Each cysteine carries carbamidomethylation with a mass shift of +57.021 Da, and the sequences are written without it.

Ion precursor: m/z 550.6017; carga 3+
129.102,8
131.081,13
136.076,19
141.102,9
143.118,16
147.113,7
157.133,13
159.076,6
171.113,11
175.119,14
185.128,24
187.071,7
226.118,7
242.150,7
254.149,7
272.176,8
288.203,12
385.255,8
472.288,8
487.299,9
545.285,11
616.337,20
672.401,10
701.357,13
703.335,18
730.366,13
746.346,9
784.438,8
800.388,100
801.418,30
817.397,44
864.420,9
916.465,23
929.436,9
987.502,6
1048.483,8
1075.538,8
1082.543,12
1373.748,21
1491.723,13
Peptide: SAPQSIW(ox)YGEDRPK (long shot)
Annotated peaks:
- y1, 147.113
- y6, 701.357
- y7, 864.420
- y12, 1491.723
- b2, 159.076
- y1-H2O, 129.102
- y8-H2O, 1048.483
- a2, 131.081
- immonium Y, 136.076

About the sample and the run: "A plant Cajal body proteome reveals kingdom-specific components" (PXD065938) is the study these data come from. The material is from Nicotiana benthamiana. Sample conditions: material: leaf nuclear fractions and isolated Cajal bodies; extract: fluorescence-activated sorted nuclei and particles, crosslink reversed; method: label-free, Orbitrap Exploris 480, top20 HCD; pooled peak list. Peptides were generated by digestion with trypsin. Note that fragments of known charge are reported as if singly charged.